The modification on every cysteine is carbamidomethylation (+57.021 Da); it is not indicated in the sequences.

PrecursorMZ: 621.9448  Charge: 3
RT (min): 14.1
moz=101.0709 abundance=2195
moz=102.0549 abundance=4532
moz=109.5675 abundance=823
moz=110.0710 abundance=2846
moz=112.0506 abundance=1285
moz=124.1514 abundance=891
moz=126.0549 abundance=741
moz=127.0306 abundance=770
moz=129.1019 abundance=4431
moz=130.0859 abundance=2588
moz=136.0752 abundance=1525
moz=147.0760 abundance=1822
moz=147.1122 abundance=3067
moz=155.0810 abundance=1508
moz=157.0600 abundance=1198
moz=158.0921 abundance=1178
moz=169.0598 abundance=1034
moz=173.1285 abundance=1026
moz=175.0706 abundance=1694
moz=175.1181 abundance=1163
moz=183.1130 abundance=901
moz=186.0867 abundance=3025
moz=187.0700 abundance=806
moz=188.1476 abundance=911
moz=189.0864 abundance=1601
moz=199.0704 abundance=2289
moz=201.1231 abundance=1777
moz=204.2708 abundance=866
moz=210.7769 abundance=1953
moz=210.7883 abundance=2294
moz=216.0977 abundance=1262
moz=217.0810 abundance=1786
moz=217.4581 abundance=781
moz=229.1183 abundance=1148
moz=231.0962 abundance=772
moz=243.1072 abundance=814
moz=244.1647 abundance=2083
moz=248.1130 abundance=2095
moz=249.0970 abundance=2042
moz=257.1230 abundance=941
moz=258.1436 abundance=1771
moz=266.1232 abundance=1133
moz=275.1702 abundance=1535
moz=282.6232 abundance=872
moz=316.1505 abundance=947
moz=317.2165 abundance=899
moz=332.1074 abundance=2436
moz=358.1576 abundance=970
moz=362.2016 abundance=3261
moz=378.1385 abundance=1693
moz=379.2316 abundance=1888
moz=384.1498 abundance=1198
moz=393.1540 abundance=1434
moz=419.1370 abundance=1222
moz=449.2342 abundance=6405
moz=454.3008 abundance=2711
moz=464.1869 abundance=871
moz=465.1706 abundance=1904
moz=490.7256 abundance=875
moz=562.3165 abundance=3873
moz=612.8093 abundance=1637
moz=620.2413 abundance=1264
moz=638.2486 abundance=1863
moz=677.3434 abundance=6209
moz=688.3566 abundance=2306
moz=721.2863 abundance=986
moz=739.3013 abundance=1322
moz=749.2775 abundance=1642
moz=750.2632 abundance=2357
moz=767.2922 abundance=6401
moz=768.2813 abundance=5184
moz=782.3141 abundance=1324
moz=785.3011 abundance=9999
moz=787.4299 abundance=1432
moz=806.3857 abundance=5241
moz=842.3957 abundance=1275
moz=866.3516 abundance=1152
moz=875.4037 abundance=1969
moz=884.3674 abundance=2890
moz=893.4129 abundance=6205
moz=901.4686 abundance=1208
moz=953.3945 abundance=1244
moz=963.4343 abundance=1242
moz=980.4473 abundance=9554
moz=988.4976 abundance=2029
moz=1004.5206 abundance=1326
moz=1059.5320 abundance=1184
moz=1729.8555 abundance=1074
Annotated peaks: 785.30 = b7, 980.45 = y9, 449.23 = y4, 767.29 = b7-H2O, 677.34 = y6, 893.41 = y8, 806.39 = y7, 768.28 = b7-NH3, 102.05 = Imm-E, 129.10 = y1-H2O, 562.32 = y5, 362.20 = y3, 147.11 = y1, 884.37 = b8, 110.07 = Imm-H, 130.09 = y1-NH3, 332.11 = int(SED), 199.07 = int(ES-H2O), 101.07 = a1, 248.11 = b2-H2O, 249.10 = b2-NH3, 875.40 = y8-H2O, 465.17 = b4-NH3, 638.25 = b6-H2O, 147.08 = int(SS-CO), 217.08 = int(ES), 201.12 = int(IS), 258.14 = y2-NH3, 175.07 = int(SS), 378.14 = b3-NH3, 189.09 = int(ES-CO), 275.17 = y2, 393.15 = b7^2, 216.10 = int(SQ), 953.39 = b9-H2O, 419.14 = int(SSED), 157.06 = int(SS-H2O), 384.15 = b7-H2O^2, 866.35 = b8-H2O, 229.12 = int(EV), 266.12 = b2, 173.13 = int(IS-CO), 358.16 = int(EDI), 316.15 = int(SEV), 183.11 = int(IS-H2O), 490.73 = y9^2, 464.19 = b4-H2O
Rank 1: QHESSSEVSSEDISSQK (99%)
Modified residues: none
Chemical formula: C73H118N22O35
Precursor error: -0.2 ppm
Matched intensity: 70%
Bonds covered: 11 of 16
Protein: Optineurin-like isoform X1 (LOC116301237, A0A6P8IH05)
Residues: 221-237
Measured neutral mass: 1862.813 Da
Order taken from the database: Q1-H2, E3-E7

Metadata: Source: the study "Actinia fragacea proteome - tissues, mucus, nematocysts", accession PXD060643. The biological source of the sample is Actinia fragacea. Recorded for this sample: extract: SDT buffer protein extract, trypsin digest. Proteins were subjected to digestion with trypsin. MS instrument: Q Exactive HF.